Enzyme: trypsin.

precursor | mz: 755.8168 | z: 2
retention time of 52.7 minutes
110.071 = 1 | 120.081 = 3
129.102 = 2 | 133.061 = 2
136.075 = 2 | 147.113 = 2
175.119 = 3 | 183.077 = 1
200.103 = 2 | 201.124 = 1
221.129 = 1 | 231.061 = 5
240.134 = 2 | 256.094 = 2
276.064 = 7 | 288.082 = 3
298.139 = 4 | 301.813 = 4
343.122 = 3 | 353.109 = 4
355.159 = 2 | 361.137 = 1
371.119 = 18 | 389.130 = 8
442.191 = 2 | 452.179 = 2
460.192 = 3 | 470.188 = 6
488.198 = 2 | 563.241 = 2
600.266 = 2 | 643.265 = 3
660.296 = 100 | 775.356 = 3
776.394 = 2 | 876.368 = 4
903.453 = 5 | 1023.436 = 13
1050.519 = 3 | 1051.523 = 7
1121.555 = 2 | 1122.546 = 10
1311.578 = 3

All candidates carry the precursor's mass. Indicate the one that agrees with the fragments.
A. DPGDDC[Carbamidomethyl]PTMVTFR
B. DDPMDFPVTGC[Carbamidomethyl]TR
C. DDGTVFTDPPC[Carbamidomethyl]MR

Best fit: C
The counts of b and y ions that match are 1 for A, 2 for B and 9 for C.

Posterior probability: 99%
Assigned peaks: 175.119: y1, 563.241: y4, 660.296: y5, 876.368: y7, 1023.436: y8, 231.061: b2, 288.082: b3, 389.130: b4, 488.198: b5, 643.265: y5-NH3, 371.119: b4-H2O, 470.188: b5-H2O, 361.137: a4, 201.124: int TV, 120.081: Imm-F